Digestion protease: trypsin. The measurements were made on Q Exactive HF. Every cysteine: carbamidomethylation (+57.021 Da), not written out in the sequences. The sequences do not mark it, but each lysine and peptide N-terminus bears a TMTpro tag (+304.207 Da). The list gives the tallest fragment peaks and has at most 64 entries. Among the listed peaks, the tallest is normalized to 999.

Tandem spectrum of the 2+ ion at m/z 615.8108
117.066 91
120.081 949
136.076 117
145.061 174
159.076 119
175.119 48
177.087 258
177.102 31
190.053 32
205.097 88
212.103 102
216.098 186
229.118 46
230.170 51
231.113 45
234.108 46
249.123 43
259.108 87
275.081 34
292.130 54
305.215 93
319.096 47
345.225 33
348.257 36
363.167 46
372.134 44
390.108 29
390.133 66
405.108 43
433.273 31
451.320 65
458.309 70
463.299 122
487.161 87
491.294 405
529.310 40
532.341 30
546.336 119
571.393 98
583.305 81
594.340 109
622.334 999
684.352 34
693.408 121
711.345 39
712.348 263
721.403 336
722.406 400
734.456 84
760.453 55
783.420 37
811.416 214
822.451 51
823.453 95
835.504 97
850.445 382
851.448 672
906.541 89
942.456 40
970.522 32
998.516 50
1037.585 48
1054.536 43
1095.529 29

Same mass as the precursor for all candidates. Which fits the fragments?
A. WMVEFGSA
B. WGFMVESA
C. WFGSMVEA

A: WMVEFGSA. b and y ions that find a matching peak: 7 for A, 3 for B and 1 for C.

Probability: 99%
Ions assigned: 117.066 = internal GS-CO, 120.081 = F immonium, 145.061 = internal GS, 159.076 = y2-H2O, 177.087 = y2, 177.102 = internal FG-CO, 205.097 = internal FG, 216.098 = y3-H2O, 229.118 = internal VE, 234.108 = y3, 292.130 = internal FGS, 305.215 = intact tag, 363.167 = y4-H2O, 463.299 = a1, 491.294 = b1, 594.340 = a2, 622.334 = b2, 693.408 = a3, 721.403 = b3, 822.451 = a4, 850.445 = b4, 1054.536 = b6